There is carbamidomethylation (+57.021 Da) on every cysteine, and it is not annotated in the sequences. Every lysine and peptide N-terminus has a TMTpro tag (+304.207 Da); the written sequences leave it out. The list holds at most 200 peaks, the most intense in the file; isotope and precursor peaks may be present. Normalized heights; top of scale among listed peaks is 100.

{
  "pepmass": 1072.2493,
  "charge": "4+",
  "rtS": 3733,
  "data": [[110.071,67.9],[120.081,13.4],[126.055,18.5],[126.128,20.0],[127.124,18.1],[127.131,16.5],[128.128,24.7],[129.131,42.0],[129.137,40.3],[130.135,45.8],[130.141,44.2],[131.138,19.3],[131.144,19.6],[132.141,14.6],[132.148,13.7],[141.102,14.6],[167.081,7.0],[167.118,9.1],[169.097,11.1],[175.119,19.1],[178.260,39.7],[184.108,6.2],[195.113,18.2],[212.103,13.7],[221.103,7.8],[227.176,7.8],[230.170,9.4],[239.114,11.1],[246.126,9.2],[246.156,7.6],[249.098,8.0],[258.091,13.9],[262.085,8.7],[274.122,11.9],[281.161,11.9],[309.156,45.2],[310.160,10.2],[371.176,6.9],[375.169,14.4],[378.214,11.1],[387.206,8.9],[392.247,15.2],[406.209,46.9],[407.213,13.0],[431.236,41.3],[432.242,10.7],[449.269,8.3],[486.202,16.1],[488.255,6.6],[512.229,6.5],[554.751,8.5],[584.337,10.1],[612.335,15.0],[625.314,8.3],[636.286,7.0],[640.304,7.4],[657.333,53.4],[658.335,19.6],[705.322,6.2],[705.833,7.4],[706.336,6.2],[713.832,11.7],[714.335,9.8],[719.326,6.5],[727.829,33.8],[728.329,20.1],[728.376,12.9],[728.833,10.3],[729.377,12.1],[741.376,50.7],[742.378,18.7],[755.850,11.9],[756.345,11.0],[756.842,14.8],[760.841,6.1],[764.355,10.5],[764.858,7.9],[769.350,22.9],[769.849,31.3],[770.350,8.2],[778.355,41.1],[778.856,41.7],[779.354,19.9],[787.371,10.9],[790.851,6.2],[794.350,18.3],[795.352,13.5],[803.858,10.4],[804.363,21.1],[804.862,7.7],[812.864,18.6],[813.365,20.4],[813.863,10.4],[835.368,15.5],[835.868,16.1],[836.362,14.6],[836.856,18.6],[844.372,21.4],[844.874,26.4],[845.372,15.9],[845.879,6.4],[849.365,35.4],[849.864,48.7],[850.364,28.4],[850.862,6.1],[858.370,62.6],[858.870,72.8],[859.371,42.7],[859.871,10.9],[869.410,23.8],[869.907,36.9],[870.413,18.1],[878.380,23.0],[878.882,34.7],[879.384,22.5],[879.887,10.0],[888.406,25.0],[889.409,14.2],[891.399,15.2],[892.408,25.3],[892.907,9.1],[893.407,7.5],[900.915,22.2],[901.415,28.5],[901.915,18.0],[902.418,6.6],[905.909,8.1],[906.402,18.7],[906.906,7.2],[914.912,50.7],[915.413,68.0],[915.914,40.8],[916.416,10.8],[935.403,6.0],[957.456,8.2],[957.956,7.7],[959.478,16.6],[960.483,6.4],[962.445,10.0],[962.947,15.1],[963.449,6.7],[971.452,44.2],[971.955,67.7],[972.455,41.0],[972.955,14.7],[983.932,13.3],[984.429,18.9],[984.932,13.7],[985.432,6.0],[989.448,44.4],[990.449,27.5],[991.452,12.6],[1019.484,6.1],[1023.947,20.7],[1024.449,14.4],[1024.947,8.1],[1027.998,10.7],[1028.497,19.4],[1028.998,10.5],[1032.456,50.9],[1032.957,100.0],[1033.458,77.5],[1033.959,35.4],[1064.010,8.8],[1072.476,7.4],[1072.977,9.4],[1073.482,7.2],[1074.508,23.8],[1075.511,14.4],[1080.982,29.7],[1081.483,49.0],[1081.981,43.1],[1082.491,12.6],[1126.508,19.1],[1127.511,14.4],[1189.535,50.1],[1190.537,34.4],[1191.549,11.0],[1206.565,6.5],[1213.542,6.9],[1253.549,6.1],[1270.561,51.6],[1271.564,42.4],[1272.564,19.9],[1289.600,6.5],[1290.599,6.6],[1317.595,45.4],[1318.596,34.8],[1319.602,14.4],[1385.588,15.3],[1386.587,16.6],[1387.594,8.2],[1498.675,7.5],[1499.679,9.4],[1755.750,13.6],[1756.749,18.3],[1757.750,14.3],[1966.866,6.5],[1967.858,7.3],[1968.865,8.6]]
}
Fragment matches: 175.12 (y1+), 246.16 (y2+), 431.24 (y4+), 657.33 (y6+), 728.38 (y7+), 888.41 (y8+), 989.45 (y9+), 1126.51 (y10+), 1213.54 (y11+), 1270.56 (y12+), 1385.59 (y13+), 1498.68 (y14+), 1755.75 (y16+), 878.38 (y16++), 935.40 (y17++), 1966.87 (y18+), 983.93 (y18++), 1032.46 (y19++), 1080.98 (y20++), 392.25 (b1+), 449.27 (b2+), 612.34 (b3+), 741.38 (b4+), 959.48 (b6+), 1074.51 (b7+), 1189.54 (b8+), 1317.60 (b9+), 727.83 (b10++), 778.36 (b11++), 858.37 (b12++), 914.91 (b13++), 971.45 (b14++), 1028.00 (b15++), 640.30 (y6-NH3+), 554.75 (y10-H2O++), 1023.95 (y19-NH3++), 769.35 (b11-H2O++), 849.37 (b12-H2O++), 849.86 (b12-NH3++), 905.91 (b13-H2O++), 906.40 (b13-NH3++), 962.45 (b14-H2O++), 962.95 (b14-NH3++), 1019.48 (b15-NH3++), 584.34 (a3+), 1289.60 (a9+), 141.10 (int. AP-CO), 167.12 (int. PP-CO), 169.10 (int. AP), 184.11 (int. PN-CO), 195.11 (int. PP), 212.10 (int. PN), 221.10 (int. HT-H2O), 227.18 (int. IL), 239.11 (int. HT), 246.13 (int. CI-CO), 258.09 (int. PC), 262.09 (int. TC), 274.12 (int. CI), 309.16 (int. PPN), 371.18 (int. PCL), 375.17 (int. TCI), 387.21 (int. CIL), 406.21 (int. PPPN), 486.20 (int. PCLD), 488.26 (int. TCIL), 512.23 (int. HTCI), 110.07 (imm(H)), 120.08 (imm(F)), 126.13 (reporter), 127.12 (reporter), 127.13 (reporter), 128.13 (reporter), 129.13 (reporter), 129.14 (reporter), 130.14 (reporter), 130.14 (reporter), 131.14 (reporter), 131.14 (reporter), 132.14 (reporter), 132.15 (reporter), 310.16 (int. PPN M+1), 407.21 (int. PPPN M+1), 432.24 (y4+ M+1), 658.34 (y6+ M+1), 728.33 (b10++ M+1), 728.83 (b10++ M+2), 729.38 (y7+ M+1), 742.38 (b4+ M+1), 769.85 (b11-H2O++ M+1), 770.35 (b11-H2O++ M+2), 778.86 (b11++ M+1), 779.35 (b11++ M+2), 850.36 (b12-NH3++ M+1), 850.86 (b12-NH3++ M+2), 858.87 (b12++ M+1), 859.37 (b12++ M+2), 859.87 (b12++ M+3), 878.88 (y16++ M+1), 879.38 (y16++ M+2), 879.89 (y16++ M+3), 889.41 (y8+ M+1), 906.91 (b13-NH3++ M+1), 915.41 (b13++ M+1), 915.91 (b13++ M+2), 916.42 (b13++ M+3), 960.48 (b6+ M+1), 963.45 (b14-NH3++ M+1), 971.96 (b14++ M+1), 972.46 (b14++ M+2), 972.96 (b14++ M+3), 984.43 (y18++ M+1), 984.93 (y18++ M+2), 985.43 (y18++ M+3), 990.45 (y9+ M+1), 991.45 (y9+ M+2), 1024.45 (y19-NH3++ M+1), 1024.95 (y19-NH3++ M+2), 1028.50 (b15++ M+1), 1029.00 (b15++ M+2), 1032.96 (y19++ M+1), 1033.46 (y19++ M+2), 1033.96 (y19++ M+3), 1075.51 (b7+ M+1), 1081.48 (y20++ M+1), 1081.98 (y20++ M+2), 1082.49 (y20++ M+3), 1127.51 (y10+ M+1), 1190.54 (b8+ M+1), 1191.55 (b8+ M+2), 1271.56 (y12+ M+1), 1272.56 (y12+ M+2), 1290.60 (a9+ M+1), 1318.60 (b9+ M+1), 1319.60 (b9+ M+2), 1386.59 (y13+ M+1), 1387.59 (y13+ M+2), 1499.68 (y14+ M+1), 1756.75 (y16+ M+1), 1757.75 (y16+ M+2), 1967.86 (y18+ M+1), 1968.87 (y18+ M+2)
Likeliest peptide: SGYEFADDQHTCILIAPPPNPCLDGSHTCAPEGQAR (confidence 0.99)
Bond coverage: 31 of 35
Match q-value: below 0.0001
Order taken from the database: F5-A6, P21-C22, P31-E32, G33-Q34

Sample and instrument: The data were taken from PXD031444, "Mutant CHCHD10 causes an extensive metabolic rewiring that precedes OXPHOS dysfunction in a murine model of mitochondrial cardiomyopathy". The sample comes from Mus musculus. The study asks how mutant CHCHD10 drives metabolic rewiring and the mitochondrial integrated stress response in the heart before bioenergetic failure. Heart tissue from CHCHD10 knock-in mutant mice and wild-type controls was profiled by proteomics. The sample: material: heart. Digestion enzyme: trypsin. For these measurements the instrument was Orbitrap Fusion Lumos and fragmentation was done by HCD.